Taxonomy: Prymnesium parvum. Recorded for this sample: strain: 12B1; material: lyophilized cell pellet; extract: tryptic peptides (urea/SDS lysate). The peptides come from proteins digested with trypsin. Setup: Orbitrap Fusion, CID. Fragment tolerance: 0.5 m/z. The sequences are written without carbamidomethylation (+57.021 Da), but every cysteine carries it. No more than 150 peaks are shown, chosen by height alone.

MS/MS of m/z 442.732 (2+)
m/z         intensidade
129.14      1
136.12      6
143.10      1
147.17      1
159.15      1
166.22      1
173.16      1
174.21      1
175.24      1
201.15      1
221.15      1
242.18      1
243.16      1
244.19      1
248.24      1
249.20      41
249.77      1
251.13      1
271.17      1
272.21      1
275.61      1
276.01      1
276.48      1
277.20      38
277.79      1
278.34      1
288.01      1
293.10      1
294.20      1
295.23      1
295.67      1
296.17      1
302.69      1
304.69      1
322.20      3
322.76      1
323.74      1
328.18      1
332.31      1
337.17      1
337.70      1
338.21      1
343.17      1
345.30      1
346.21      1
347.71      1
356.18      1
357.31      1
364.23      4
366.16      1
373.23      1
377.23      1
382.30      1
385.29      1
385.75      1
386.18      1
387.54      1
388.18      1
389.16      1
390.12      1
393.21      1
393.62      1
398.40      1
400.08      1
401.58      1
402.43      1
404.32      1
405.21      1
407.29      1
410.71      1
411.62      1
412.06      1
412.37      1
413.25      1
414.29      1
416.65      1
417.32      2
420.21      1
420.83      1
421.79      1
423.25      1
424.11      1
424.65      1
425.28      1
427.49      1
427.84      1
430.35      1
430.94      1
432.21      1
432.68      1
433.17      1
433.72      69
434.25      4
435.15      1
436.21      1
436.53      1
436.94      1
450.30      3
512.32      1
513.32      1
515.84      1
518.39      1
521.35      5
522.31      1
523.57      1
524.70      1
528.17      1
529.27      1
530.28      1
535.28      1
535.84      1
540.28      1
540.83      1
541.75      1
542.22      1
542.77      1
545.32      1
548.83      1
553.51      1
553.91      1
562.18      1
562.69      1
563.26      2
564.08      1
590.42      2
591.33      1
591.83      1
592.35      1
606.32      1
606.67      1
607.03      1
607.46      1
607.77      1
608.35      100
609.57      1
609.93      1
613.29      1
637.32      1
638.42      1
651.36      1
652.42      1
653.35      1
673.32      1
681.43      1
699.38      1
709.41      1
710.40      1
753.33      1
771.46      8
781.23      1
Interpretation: IYSAQFR (0.99)
Monoisotopic mass: 883.4552 Da
Source protein: Uncharacterized protein (AB1Y20_022952, A0AB34JFN5)
Measured neutral mass: 883.449 Da
Residues whose order the peaks leave open: F6-R7
Identified fragments: y2 (322.20); y3 (450.30); y4 (521.35); y5 (608.35); y6 (771.46); b2 (277.20); b3 (364.23); b5 (563.26); y5-H2O (590.42); b4-H2O (417.32); a2 (249.20); prec-H2O++ (433.72); immonium Y (136.12); y4 iso1 (522.31); b5 iso1 (564.08); y5-H2O iso1 (591.33)